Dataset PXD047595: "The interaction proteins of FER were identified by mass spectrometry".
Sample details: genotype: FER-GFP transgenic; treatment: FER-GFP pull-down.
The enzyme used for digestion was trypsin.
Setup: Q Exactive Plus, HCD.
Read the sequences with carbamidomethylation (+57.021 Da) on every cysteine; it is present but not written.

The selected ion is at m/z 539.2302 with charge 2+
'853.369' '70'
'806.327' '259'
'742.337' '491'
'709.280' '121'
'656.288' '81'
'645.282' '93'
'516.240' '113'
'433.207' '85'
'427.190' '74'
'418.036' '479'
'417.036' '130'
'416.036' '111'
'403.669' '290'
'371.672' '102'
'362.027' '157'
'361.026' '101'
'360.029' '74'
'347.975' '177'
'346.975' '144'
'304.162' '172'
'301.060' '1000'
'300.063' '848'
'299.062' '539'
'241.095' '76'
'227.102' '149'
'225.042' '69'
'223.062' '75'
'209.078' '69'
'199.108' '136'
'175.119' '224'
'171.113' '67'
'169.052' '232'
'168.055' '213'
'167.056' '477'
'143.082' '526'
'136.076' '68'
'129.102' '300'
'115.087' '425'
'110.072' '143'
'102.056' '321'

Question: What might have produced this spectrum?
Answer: AAEPEM[Oxidation]EER [99%]

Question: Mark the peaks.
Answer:
102.056  imm. E
115.087  a2
143.082  b2
175.119  y1
304.162  y2
371.672  y6-CH4SO^2
403.669  y6^2
433.207  y3
516.240  y4-CH4SO
645.282  y5-CH4SO
709.280  y5
742.337  y6-CH4SO
806.327  y6

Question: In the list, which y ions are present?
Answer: y1, y2, y3, y5 and y6.

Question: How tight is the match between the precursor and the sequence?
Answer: Using the theoretical m/z of 539.2295, one obtains an error of +1.3 ppm.